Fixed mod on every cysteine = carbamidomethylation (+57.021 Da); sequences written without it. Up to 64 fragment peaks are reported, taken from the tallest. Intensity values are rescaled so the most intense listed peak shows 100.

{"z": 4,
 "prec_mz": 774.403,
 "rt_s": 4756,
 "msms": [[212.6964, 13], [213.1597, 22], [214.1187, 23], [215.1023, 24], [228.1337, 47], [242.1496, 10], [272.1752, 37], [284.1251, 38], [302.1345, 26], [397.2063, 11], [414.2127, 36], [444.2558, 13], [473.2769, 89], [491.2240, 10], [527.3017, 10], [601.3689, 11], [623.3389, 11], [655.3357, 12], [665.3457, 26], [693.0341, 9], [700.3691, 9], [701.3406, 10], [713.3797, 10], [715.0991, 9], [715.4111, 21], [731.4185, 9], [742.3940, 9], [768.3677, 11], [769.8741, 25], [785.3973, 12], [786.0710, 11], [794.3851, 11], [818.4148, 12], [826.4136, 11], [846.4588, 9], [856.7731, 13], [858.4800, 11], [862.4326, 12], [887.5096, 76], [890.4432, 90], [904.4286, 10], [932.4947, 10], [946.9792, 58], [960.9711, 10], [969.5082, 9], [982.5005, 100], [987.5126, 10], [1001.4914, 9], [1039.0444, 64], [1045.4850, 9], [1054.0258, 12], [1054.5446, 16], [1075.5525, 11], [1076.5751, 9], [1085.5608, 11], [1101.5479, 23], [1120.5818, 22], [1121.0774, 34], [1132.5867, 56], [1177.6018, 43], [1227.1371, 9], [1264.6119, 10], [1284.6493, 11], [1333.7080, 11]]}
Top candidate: GAVWLNVNYLALGALHHYGHLEGPHQAR as its M+1 isotope
Posterior probability: 80%
Other possibilities: GAVWLN[+0.9840]VNYLALGALHHYGHLEGPHQAR (prob. 5%)
A deamidated peptide is hard to tell from a heavier isotope of the unmodified one.
Protein: Mannosyl-oligosaccharide glucosidase (MOGS, Q13724); Position in protein: 752-779; Taxon: Homo sapiens
Ions assigned under the best match:
214.1187,int(NV)
228.1337,b3
242.1496,int(ALG)
284.1251,int(EGP)
397.2063,int(LEGP)
414.2127,b4
491.2240,int(NVNY)
527.3017,b5
623.3389,b6-18
655.3357,y18^3+
665.3457,y6
693.0341,y19^3+
701.3406,y12^2+
769.8741,y13^2+
785.3973,y21^3+
794.3851,y7
818.4148,y22^3+
826.4136,y14^2+
890.4432,y16^2+
946.9792,y17^2+
982.5005,y18^2+
1039.0444,y19^2+
1085.5608,b20-17^2+
1101.5479,y10
1120.5818,y20^2+
1121.0774,y20^2+ M+1
1177.6018,y21^2+
1227.1371,y22^2+
1264.6119,y11

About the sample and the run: The sample originates from Homo sapiens. The sample: material: lung tissue; clinical group: lung adenocarcinoma tumor; method: nanoLC-MS/MS, Q Exactive Plus, data-dependent, label-free. Protein cleavage by trypsin. Fragmented by HCD.